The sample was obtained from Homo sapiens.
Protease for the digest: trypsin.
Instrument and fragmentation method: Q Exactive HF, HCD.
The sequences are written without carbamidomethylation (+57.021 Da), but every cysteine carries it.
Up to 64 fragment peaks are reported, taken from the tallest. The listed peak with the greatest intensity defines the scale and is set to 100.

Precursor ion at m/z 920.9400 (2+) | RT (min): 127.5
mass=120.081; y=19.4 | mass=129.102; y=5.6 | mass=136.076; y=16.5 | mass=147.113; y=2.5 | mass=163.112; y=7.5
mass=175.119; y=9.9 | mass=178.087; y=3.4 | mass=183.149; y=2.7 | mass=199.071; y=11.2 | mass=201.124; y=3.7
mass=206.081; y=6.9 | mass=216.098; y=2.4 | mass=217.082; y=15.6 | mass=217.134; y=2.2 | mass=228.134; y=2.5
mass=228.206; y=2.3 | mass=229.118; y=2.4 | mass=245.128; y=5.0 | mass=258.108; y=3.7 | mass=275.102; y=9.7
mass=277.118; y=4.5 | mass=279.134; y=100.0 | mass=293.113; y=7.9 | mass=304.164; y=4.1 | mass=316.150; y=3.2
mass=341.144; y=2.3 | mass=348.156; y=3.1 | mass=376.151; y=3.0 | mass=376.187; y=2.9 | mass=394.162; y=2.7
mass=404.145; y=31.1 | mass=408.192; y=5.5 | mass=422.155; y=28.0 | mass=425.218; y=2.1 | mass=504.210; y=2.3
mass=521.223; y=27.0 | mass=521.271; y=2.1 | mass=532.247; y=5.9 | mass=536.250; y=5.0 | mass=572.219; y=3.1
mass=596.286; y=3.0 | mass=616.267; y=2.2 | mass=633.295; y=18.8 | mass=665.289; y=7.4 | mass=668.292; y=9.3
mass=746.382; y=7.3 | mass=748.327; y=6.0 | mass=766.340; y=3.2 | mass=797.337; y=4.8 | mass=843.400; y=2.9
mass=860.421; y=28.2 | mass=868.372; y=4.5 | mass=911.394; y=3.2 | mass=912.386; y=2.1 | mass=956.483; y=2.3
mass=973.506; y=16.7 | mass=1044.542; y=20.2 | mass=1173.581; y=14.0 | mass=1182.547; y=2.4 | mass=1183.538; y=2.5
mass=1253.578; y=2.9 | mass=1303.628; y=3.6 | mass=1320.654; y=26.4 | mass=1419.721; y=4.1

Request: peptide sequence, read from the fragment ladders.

In neutral form, the 2+ precursor at m/z 920.9400 has a mass of 1839.865 Da.

y series, read from the C-terminus, starting from water plus a proton (19.018):
y1 175.119: +156.101 = R
y2 304.164: +129.045 = E
y4 532.247: +228.083 = a gap that may be M + P, or N + N (this step gives no order)
y5 633.295: +101.048 = T
y6 746.382: +113.087 = L/I
y7 860.421: +114.039 = N
y8 973.506: +113.085 = L/I
y9 1044.542: +71.036 = A
y10 1173.581: +129.039 = E
y11 1320.654: +147.073 = F
y12 1419.721: +99.067 = V
MH+ minus the last y ion: 421.15 = a gap of unknown composition

We read the b series from the N-terminus, starting from a proton (1.007):
b1 206.081: +205.074 = Y with the terminal +42.01
b2 293.113: +87.032 = S
b3 422.155: +129.042 = E
b4 521.223: +99.068 = V
b5 668.292: +147.069 = F
b6 797.337: +129.045 = E
b7 868.372: +71.035 = A

These singly charged ions give only part of the sequence: (+42.01)-YSEVFEALNLT{228.083}ER. L = Leu or Ile.

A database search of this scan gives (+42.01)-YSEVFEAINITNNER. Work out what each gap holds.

228.083: NN, 228.086 by calculation
Peptide mass: 1839.864 Da (calculated).

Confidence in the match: strong, 90%
Peak identities: 175.119: y1, 304.164: y2, 532.247: y4, 633.295: y5, 746.382: y6, 860.421: y7, 973.506: y8, 1044.542: y9, 1173.581: y10, 1320.654: y11, 1419.721: y12, 206.081: b1, 293.113: b2, 422.155: b3, 521.223: b4, 668.292: b5, 797.337: b6, 868.372: b7, 616.267: y5-NH3, 843.400: y7-NH3, 956.483: y8-NH3, 1303.628: y11-NH3, 275.102: b2-H2O, 404.145: b3-H2O, 178.087: a1, 394.162: a3, 199.071: int(SE-H2O), 201.124: int(EV-CO), 216.098: int(TN), 217.082: int(SE), 228.134: int(IN), 229.118: int(EV), 277.118: int(FE), 316.150: int(SEV), 348.156: int(FEA), 376.187: int(EVF), 120.081: imm. F, 136.076: imm. Y